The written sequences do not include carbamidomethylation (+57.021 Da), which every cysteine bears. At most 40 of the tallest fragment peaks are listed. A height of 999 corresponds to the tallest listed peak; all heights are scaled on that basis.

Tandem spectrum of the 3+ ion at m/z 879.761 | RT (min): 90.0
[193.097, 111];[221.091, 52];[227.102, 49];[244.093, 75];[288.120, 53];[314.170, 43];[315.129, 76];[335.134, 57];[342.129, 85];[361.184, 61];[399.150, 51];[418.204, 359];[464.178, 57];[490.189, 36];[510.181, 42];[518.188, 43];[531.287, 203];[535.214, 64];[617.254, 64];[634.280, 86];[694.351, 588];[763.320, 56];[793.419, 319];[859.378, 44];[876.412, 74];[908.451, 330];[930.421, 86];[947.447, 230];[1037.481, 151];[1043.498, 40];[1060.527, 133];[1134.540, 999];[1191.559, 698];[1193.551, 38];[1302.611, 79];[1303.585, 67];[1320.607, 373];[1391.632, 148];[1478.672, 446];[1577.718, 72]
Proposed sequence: GYNEAVELALVSAEGPEDVYLGGER
Confidence in the match: 0.99
PTMs: none
Molecular formula: C115H177N29O42
Intensity explained: 98%
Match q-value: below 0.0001
Protein: Exosome complex component N-terminal domain-containing protein (SMACR_06183, A0A8S8ZRE4)
Organism: Sordaria macrospora
Precursor neutral mass: 2636.261 Da
Order not fixed by the main ion series: G1-Y2, G23-R25
Annotated peaks:
[193.097, 111] <a2>;[221.091, 52] <b2>;[227.102, 49] <int. PE>;[244.093, 75] <int. NE>;[288.120, 53] <int. SAE>;[314.170, 43] <int. ELA>;[315.129, 76] <int. NEA>;[335.134, 57] <b3>;[342.129, 85] <int. PED>;[361.184, 61] <y3>;[399.150, 51] <int. GPED>;[418.204, 359] <y4>;[464.178, 57] <b4>;[490.189, 36] <n/a>;[510.181, 42] <n/a>;[518.188, 43] <b5-NH3>;[531.287, 203] <y5>;[535.214, 64] <b5>;[617.254, 64] <b6-NH3>;[634.280, 86] <b6>;[694.351, 588] <y6>;[763.320, 56] <b7>;[793.419, 319] <y7>;[859.378, 44] <b8-NH3>;[876.412, 74] <b8>;[908.451, 330] <y8>;[930.421, 86] <b9-NH3>;[947.447, 230] <b9>;[1037.481, 151] <y9>;[1043.498, 40] <b10-NH3>;[1060.527, 133] <b10>;[1134.540, 999] <y10>;[1191.559, 698] <y11>;[1193.551, 38] <n/a>;[1302.611, 79] <y12-H2O>;[1303.585, 67] <y12-NH3>;[1320.607, 373] <y12>;[1391.632, 148] <y13>;[1478.672, 446] <y14>;[1577.718, 72] <y15>

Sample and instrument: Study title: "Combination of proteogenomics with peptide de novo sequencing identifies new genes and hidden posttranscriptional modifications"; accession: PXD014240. The sample was obtained from Sordaria macrospora. The sample: strain: R19027 (wild type); genotype: wild type; genome: PRJNA391581; material: mycelium; time: 7 days; medium: BMM liquid medium; method: trypsin digestion, pH 8. The protease here was trypsin.